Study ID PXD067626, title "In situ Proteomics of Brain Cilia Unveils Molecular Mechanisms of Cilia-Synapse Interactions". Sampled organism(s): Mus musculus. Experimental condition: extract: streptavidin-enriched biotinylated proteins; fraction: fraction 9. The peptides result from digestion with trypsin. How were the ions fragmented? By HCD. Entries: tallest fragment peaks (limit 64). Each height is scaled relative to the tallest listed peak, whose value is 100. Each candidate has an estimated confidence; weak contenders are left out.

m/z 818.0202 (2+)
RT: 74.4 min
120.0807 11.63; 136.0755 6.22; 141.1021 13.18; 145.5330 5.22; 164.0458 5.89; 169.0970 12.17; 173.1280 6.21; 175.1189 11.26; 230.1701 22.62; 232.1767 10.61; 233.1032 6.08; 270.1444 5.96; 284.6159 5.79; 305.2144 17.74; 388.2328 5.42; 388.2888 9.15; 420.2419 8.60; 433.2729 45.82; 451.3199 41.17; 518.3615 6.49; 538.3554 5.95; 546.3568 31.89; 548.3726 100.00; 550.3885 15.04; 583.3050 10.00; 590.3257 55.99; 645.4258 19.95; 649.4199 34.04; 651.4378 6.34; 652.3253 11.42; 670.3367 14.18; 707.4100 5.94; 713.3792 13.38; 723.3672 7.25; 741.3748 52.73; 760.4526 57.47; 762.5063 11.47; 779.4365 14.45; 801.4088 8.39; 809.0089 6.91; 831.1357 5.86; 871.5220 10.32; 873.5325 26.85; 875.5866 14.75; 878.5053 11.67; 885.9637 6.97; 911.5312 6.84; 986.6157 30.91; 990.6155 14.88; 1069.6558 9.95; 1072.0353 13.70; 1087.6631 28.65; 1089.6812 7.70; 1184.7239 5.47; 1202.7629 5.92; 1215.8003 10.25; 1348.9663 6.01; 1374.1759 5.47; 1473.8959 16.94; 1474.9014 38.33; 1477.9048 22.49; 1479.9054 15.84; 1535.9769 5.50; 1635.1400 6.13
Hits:
1. [TMTpro]-QLVDLLTPK[TMTpro] | 99%
Monoisotopic mass: 1634.0264 Da | Precursor mass error: -0.3 ppm | Matched intensity: 49% | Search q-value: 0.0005 | Measured neutral mass: 1634.026 Da
Fragment ions: 305.2144: cleaved tag; 433.2729: b1; 451.3199: y1; 518.3615: a2; 546.3568: b2; 548.3726: y2; 645.4258: b3; 649.4199: y3; 760.4526: b4; 762.5063: y4; 809.0089: p-H2O 2+; 873.5325: b5; 875.5866: y5; 986.6157: b6; 990.6155: y6; 1069.6558: b7-H2O; 1087.6631: b7; 1089.6812: y7; 1184.7239: b8; 1202.7629: y8